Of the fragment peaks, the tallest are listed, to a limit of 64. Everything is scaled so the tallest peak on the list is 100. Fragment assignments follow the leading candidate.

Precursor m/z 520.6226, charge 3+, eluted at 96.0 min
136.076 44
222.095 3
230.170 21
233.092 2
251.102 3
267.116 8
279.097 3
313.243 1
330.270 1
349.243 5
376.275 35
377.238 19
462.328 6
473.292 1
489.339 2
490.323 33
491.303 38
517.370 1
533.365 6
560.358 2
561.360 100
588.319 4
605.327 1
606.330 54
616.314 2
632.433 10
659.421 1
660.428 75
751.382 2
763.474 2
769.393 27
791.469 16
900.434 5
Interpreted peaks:
mz,ion
376.275,y1
491.303,y2
606.330,y3
769.393,y4
900.434,y5
377.238,b1
490.323,b2
561.360,b3
660.428,b4
791.469,b5
473.292,y2-H2O
588.319,y3-H2O
751.382,y4-H2O
349.243,a1
462.328,a2
533.365,a3
632.433,a4
763.474,a5
251.102,YD-CO internal
279.097,YD internal
136.076,Y immonium
230.170,tag ion
Proposed sequence: [TMT6plex]-FIAVMYDDK[TMT6plex] (confidence 99%)
Modified residues: a TMT 6/10/11-plex tag on the N-terminus and a TMT 6/10/11-plex tag on K9
Formula: C67[13C]8H116N12[15N]2O19S
Mass error: -0.7 ppm
Share of listed intensity explained: 95%
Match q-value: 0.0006
Protein: AT21416p (Past1, Q8T8W3)
Protein positions: 100-108
Measured neutral mass: 1558.846 Da
Residues the ladder does not order: none

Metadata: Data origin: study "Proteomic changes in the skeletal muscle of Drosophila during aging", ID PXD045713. Organism(s): Drosophila melanogaster. Sample conditions: run type: fraction series; strain: w1118; material: thorax (skeletal muscle), male; mixed conditions: age 1 week and 8 weeks; fraction: 7. Enzyme: trypsin. Run on Orbitrap Fusion, fragmented with HCD.